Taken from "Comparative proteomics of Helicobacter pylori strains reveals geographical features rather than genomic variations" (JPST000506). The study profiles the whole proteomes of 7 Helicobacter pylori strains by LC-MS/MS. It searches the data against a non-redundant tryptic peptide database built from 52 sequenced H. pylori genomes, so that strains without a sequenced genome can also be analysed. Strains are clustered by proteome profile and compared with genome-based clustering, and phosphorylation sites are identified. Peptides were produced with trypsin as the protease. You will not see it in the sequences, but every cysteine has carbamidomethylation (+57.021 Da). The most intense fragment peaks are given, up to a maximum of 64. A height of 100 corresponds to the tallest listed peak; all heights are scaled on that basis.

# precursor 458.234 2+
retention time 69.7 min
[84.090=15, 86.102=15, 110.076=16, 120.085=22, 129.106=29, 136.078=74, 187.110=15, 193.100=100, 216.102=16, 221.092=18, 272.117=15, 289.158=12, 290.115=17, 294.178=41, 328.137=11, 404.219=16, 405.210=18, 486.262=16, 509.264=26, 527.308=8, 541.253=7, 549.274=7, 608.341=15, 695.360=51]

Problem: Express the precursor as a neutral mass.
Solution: The calculation (m/z − 1.00728) × 2 returns 914.453 Da.

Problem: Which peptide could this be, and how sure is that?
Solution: GYSVSQFK
Match probability: 0.99

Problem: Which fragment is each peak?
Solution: 294.178 is y2; 509.264 is y4; 608.341 is y5; 695.360 is y6; 221.092 is b2; 405.210 is y3-NH3; 290.115 is b3-H2O; 193.100 is a2; 136.078 is imm. Y

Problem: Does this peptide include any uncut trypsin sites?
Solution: Count: 0.